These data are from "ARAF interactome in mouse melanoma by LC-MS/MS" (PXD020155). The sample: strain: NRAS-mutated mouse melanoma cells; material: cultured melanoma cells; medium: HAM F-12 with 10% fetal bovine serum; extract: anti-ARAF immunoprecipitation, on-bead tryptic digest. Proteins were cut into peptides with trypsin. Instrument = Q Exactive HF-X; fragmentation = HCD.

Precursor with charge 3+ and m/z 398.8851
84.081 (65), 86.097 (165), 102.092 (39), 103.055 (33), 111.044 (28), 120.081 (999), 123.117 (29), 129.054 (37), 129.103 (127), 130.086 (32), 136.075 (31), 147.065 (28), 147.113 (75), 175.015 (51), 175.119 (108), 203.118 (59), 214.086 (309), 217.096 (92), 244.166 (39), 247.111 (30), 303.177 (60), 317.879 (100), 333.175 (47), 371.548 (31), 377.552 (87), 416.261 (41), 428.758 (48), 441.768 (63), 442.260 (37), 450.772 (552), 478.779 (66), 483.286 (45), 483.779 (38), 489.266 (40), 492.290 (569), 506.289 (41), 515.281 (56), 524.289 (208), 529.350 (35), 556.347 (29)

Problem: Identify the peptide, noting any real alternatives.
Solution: FM[Oxidation]TNRLLQR, probability 99%

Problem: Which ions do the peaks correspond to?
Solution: 175.119 is y1+ | 303.177 is y2+ | 416.261 is y3+ | 529.350 is y4+ | 450.772 is y7++ | 524.289 is y8++ | 441.768 is y7-H2O++ | 442.260 is y7-NH3++ | 492.290 is y8-CH4SO++ | 515.281 is y8-H2O++ | 377.552 is parent-CH4SO+++ | 86.097 is L/I immonium | 120.081 is F immonium

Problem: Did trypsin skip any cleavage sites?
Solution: Missed cleavages: 1; C-terminal to R5.